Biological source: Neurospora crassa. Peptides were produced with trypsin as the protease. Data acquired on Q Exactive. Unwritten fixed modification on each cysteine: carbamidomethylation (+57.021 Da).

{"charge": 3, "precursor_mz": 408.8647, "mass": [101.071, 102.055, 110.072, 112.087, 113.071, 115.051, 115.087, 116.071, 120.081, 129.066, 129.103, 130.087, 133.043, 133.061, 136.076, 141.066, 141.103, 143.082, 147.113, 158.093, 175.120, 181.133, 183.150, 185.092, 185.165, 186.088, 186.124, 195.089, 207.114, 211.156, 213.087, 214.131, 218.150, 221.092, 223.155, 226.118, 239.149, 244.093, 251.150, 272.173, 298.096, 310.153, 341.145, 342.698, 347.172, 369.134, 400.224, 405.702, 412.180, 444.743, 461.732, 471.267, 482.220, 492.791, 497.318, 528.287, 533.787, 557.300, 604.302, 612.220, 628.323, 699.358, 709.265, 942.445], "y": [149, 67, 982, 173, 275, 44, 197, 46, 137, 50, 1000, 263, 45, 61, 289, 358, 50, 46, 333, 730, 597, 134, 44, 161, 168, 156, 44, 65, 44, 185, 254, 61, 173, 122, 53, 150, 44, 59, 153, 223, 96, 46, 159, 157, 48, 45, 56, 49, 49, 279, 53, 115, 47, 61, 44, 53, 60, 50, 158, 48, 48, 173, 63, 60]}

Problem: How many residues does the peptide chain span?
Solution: 11 residues in total.

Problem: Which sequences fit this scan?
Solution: NAPDQACHLAK
Estimated confidence: 99%
Other possibilities: none in contention

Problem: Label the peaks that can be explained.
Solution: [(129.103, "y1-H2O"), (110.072, "Imm-H"), (158.093, "a2"), (147.113, "y1"), (130.087, "y1-NH3"), (699.358, "y6"), (218.150, "y2"), (341.145, "internal PDQ"), (186.088, "b2"), (101.071, "Imm-Q"), (942.445, "y8"), (405.702, "y7-NH3^2"), (412.180, "internal APDQ"), (628.323, "y5"), (347.172, "y9^3"), (482.220, "internal ACHL"), (133.043, "Imm-C(cam)"), (369.134, "internal ACH")]